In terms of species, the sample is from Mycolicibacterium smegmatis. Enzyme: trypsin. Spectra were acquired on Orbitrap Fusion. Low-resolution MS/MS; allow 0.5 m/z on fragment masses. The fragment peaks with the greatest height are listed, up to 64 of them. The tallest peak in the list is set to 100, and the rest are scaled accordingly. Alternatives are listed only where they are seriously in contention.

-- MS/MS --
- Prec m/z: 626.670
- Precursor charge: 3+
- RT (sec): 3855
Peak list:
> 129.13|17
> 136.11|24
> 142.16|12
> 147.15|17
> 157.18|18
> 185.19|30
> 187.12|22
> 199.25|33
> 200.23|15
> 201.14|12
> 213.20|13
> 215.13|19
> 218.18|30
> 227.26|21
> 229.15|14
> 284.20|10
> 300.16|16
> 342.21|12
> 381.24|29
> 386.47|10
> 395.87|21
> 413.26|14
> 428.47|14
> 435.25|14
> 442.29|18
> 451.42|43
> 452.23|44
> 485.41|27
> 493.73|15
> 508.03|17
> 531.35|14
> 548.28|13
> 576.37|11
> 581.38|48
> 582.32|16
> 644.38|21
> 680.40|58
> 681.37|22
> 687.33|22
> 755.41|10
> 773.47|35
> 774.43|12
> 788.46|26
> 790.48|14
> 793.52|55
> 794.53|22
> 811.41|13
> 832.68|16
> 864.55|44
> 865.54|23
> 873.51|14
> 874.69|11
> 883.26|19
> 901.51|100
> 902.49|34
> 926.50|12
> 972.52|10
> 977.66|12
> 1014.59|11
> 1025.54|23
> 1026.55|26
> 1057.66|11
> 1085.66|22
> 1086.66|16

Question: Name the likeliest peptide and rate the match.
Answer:
1) LTGRTDEQLALVEAYAK - secure, 99%

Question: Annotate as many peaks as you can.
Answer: {"901.51": "b8+", "680.40": "y6+", "793.52": "y7+", "581.38": "y5+", "452.23": "y4+", "864.55": "y8+", "451.42": "b8++", "773.47": "b7+", "902.49": "b8+ iso1", "218.18": "y2+", "381.24": "y3+", "136.11": "immonium Y", "865.54": "y8+ iso1", "1085.66": "b10+", "681.37": "y6+ iso1", "794.53": "y7+ iso1", "187.12": "a2+", "644.38": "b6+", "883.26": "y16++", "215.13": "b2+", "442.29": "b8-H2O++", "147.15": "y1+", "129.13": "y1-H2O+", "508.03": "b9++", "832.68": "y15++", "582.32": "y5+ iso1", "1086.66": "b10+ iso1", "428.47": "b4+", "435.25": "y4-NH3+", "774.43": "b7+ iso1", "977.66": "y9+", "1014.59": "b9+", "755.41": "b7-H2O+"}

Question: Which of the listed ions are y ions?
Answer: y1, y2, y3, y4, y5, y6, y7, y8, y9, y15 and y16.

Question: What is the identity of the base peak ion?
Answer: m/z 901.51: b8+, the first 8 residues (LTGRTDEQ), charge 1+.